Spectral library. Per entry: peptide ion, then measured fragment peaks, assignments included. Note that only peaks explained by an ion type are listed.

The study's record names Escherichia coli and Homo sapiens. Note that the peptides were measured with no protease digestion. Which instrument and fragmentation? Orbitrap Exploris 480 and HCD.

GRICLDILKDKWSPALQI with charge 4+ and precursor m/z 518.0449
132.10	64	y1
159.09	21	imm(W)
242.15	24	y2-H2O
243.13	51	y2-NH3
256.13	6	int. SPA
282.18	6	int. PAL
543.31	9	b5
564.32	10	b10^2+
566.31	19	b15^3+
604.00	17	b16^3+
628.37	11	y6
658.33	100	b6
721.41	9	b12^2+
755.43	6	y13-NH3^2+
755.92	10	b13-H2O^2+
756.41	10	b13-NH3^2+
764.92	27	b13^2+
771.42	74	b7
839.96	7	b15-H2O^2+
848.97	42	b15^2+
884.50	42	b8
905.51	12	b16^2+
1012.59	7	b9
Estimated probability: 99%

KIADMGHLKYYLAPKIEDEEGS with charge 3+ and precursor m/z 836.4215
110.07	19	imm(H)
136.08	26	imm(Y)
145.06	54	y2-H2O
163.07	68	y2
214.19	10	a2
224.18	10	b2-H2O
225.16	8	b2-NH3
226.16	41	int. PK
242.19	24	b2
245.08	13	int. ED
274.10	14	y3-H2O
292.12	9	y3
299.14	10	int. YY-CO
327.13	9	int. YY
374.12	10	int. EDE
377.19	12	b7^2+
468.28	10	int. PKIE
497.78	26	b9^2+
570.31	11	b10-H2O^2+
570.80	12	b10-H2O^2+ iso1
579.31	31	b10^2+
583.31	22	int. PKIED
660.84	28	b11^2+
712.35	37	int. PKIEDE
717.38	35	b12^2+
744.39	9	b13-NH3^2+
752.90	61	b13^2+
801.42	18	b14^2+
838.46	13	a8
865.48	10	b15^2+
865.98	12	b15^2+ iso1
866.46	65	b8
906.41	8	y8
922.02	13	b16^2+
985.45	20	y9-H2O
994.55	17	b9
1003.46	100	y9
1040.51	11	y18^2+
1044.06	18	b18^2+
1056.49	11	y10-H2O
1074.50	48	y10
1108.59	23	b19^2+
1124.54	9	y20-H2O^2+
1133.54	37	y20^2+
1173.10	26	b20^2+
1187.58	25	y11
1190.08	15	y21^2+
1350.65	23	y12
1433.76	11	b12
1504.80	31	b13
1513.71	20	y13
Estimated probability: 99%

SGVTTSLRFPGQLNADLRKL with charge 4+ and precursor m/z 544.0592
117.07	16	a2
120.08	100	imm(F)
145.06	28	b2
200.14	21	y3-NH3^2+
226.12	8	b3-H2O
244.13	22	b3
529.38	44	y4
576.67	8	y15^3+
644.03	25	y17^3+
677.39	7	y12-H2O^2+
715.45	40	y6
764.44	9	y13^2+
812.46	21	y7-NH3
820.98	10	y14^2+
829.49	75	y7
855.99	18	y15-NH3^2+
864.50	57	y15^2+
906.51	10	y16-NH3^2+
915.02	24	y16^2+
942.58	25	y8
965.54	17	y17^2+
Estimated probability: 99%